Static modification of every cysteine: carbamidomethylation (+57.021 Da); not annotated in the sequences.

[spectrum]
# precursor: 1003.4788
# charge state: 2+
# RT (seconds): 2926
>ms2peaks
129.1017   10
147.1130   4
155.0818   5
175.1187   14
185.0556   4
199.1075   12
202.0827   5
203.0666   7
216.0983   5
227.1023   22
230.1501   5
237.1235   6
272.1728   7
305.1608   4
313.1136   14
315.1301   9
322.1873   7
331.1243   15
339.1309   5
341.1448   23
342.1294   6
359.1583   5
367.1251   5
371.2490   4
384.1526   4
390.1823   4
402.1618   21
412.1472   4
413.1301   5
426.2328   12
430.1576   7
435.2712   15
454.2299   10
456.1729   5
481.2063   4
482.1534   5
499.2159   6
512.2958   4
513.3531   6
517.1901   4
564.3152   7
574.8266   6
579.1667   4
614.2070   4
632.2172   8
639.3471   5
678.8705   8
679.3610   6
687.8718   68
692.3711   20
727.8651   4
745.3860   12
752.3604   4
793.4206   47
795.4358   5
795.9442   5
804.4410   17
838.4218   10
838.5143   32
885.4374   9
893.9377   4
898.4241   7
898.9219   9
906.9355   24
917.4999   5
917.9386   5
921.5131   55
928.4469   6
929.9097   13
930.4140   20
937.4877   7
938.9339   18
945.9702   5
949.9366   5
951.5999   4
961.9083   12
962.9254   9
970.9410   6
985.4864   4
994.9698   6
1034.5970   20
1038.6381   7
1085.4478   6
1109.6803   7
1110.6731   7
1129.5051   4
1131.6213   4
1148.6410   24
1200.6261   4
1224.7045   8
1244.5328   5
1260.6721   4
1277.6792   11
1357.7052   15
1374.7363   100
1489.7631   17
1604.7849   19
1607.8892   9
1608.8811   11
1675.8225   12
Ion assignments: y1 +R 175.12, y2 +F 322.19, y3 +L 435.27, y4 +E 564.32, y5 +Q 692.37, y6 +T 793.42, y7 +K 921.51, y8 +I 1034.60, y9 +N 1148.64, y9^2 574.83, y10 +E 1277.68, y10^2 639.35, y11 +P 1374.74, y11^2 687.87, y12 +D 1489.76, y12^2 745.39, y13 +D 1604.78, y14 +A 1675.82, y14^2 838.42, y16^2 +SQ 945.97, b2 +DS 203.07, b3 +Q 331.12, b4 +A 402.16, b5 +D 517.19, b6 +D 632.22, b10 1085.45, y2-17 305.16, y9-17 1131.62, y10-17 1260.67, y11-17 1357.71, y11-18^2 678.87, y11-17^2 679.36, y15-17^2 893.94, b2-18 185.06, b3-18 313.11, b4-18 384.15, b6-18 614.21, prec-17^2 994.97, internal PE-28 199.11, internal SQ 216.10, internal PE 227.10, internal KT 230.15, internal QAD 315.13, internal PEN 341.14, internal DPE 342.13, internal TQE 359.16, internal QADD 430.16, internal PENI 454.23, internal DPEN 456.17
Match: DSQADDPENIKTQELFR
Assignment confidence: near certain
Modifications: none
Monoisotopic mass: 2004.9389 Da
Intensity explained: 65%
Protein: Eukaryotic translation initiation factor 4 gamma 3 (EIF4G3, O43432)
Protein positions: 740-756
Stretches of unproven order: none

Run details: Organism of origin: Homo sapiens. Conditions of this sample: clinical group: histologically normal; time: fetal; material: ovary; extract: basic reversed-phase peptide fractionation; method: basic reversed-phase fractionation, LTQ Orbitrap Elite; fraction: 16. Proteolysis was carried out with trypsin. Fragmentation used: HCD.